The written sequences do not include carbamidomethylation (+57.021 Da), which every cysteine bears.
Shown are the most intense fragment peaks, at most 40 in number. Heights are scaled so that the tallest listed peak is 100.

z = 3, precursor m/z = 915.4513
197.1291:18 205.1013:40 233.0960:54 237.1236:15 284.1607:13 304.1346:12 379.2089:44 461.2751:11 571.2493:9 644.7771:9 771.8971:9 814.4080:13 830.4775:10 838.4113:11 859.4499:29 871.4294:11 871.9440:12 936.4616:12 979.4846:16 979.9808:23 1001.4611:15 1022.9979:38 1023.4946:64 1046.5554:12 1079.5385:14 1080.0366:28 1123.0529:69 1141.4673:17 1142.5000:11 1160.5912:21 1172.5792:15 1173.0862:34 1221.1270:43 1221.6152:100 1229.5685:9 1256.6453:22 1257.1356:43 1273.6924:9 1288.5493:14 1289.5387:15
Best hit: TMAPVSLSSEAEYQRGYGPLLDGFR
Estimated confidence: 0.90
Runners-up: none
Modified residues: none; Elemental formula: C121H186N32O39S; Precursor error: +1.6 ppm; Explained intensity: 57%; Bonds covered: 9 of 24; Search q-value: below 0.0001; Observed mass: 2743.332 Da; Order taken from the database: T1-M2, S9-E10, A11-D22, G23-R25
Ion assignments:
* 1123.0529 = y20++
* 1023.4946 = y18++ isotope
* 233.0960 = b2
* 379.2089 = y3
* 1221.1270 = y22++
* 205.1013 = a2
* 1022.9979 = y18++
* 1173.0862 = y21++ isotope
* 1080.0366 = y19++ isotope
* 979.9808 = y17++ isotope
* 1256.6453 = y23++
* 979.4846 = y17++
* 1172.5792 = y21++
* 1079.5385 = y19++
* 284.1607 = PVS internal
* 814.4080 = y22+++
* 304.1346 = b3
* 871.4294 = y15++

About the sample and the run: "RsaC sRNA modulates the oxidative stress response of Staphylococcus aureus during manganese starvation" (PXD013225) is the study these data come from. The sample was sourced from Staphylococcus aureus. Sample conditions: material: cytoplasmic proteins; method: label-free nanoLC-MS/MS. For digestion, trypsin was used.